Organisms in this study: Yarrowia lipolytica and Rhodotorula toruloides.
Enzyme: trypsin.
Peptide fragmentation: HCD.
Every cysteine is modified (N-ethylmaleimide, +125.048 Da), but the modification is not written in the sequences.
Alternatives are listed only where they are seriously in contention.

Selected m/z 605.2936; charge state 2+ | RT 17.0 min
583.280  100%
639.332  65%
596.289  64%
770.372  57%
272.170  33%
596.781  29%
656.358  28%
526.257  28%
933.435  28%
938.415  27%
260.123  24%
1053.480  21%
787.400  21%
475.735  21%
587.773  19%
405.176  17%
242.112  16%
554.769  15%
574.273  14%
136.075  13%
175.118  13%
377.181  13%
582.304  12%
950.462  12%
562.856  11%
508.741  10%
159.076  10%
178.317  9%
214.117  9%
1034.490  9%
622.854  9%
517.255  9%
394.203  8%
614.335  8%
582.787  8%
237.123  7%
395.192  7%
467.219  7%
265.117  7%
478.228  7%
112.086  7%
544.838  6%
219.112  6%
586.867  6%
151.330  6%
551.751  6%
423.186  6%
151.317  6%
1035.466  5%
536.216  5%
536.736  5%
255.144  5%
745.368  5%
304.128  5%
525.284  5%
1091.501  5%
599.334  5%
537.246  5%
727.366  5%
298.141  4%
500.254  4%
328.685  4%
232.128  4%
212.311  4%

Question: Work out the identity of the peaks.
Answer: 175.118 [y1], 272.170 [y2], 599.334 [y5], 656.358 [y6], 328.685 [y6^2], 787.400 [y7], 394.203 [y7^2], 950.462 [y8], 475.735 [y8^2], 526.257 [y9^2], 554.769 [y10^2], 159.076 [b2], 260.123 [b3], 423.186 [b4], 938.415 [b9], 1035.466 [b10], 255.144 [y2-NH3], 525.284 [y4-NH3], 582.304 [y5-NH3], 639.332 [y6-NH3], 770.372 [y7-NH3], 933.435 [y8-NH3], 467.219 [y8-NH3^2], 1034.490 [y9-NH3], 517.255 [y9-H2O^2], 1091.501 [y10-NH3], 242.112 [b3-H2O], 405.176 [b4-H2O], 536.216 [b5-H2O], 232.128 [a3], 395.192 [a4], 596.289 [precursor-H2O^2], 596.781 [precursor-NH3^2], 237.123 [int(TY-CO)], 265.117 [int(TY)], 112.086 [immonium R-NH3], 136.075 [immonium Y]

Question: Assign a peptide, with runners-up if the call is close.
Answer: TGTYMGGNRPR (very high, 99%)

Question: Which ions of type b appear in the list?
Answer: b2, b3, b4, b9 and b10.

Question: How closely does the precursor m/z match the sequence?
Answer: Theoretical m/z 605.2933; mass error +0.5 ppm.

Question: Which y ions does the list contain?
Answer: y1, y2, y5, y6, y7, y8, y9 and y10.